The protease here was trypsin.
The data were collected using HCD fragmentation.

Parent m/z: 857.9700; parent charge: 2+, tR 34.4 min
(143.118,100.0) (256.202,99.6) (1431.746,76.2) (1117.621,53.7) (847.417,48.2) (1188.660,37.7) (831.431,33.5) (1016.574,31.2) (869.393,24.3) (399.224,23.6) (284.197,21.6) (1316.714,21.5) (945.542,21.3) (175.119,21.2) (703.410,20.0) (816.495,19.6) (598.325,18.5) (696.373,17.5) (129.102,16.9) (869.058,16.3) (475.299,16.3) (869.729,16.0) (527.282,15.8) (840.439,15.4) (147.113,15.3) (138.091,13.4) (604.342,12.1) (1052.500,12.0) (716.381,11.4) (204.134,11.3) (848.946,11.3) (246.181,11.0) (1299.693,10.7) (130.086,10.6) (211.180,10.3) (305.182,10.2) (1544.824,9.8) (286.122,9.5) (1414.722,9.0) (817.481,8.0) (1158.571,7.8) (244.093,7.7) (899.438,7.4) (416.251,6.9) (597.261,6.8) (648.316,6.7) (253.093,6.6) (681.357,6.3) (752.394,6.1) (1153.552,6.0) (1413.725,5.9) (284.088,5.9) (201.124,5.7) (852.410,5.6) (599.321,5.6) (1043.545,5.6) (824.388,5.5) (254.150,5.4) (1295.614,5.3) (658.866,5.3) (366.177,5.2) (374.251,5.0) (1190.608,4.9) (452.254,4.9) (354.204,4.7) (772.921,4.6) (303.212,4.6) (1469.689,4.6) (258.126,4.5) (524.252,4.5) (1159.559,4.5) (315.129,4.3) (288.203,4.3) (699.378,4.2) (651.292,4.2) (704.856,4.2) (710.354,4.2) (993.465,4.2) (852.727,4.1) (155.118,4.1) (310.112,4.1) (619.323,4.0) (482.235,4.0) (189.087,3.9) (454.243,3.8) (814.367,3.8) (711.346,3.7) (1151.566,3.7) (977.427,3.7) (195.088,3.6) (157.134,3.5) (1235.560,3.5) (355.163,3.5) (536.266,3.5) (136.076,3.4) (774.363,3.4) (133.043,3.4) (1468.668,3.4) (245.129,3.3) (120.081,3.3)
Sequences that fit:
- (+57.02)-LIDQATAEIVETAKR	moderate
Observed mass: 1713.925 Da
Peak identities:
y1	175.119
y2	303.212
y3	374.251
y4	475.299
y5	604.342
y6	703.410
y7	816.495
y8	945.542
y9	1016.574
y10	1117.621
y11	1188.660
y12	1316.714
y12++	658.866
y13	1431.746
y13++	716.381
y14	1544.824
y14++	772.921
b2	284.197
b3	399.224
b4	527.282
b5	598.325
b8	899.438
y12-NH3	1299.693
y13-H2O	1413.725
y13-NH3	1414.722
b6-H2O	681.357
b7-H2O	752.394
a1	143.118
a2	256.202
internal-DQ	244.093
internal-DQA	315.129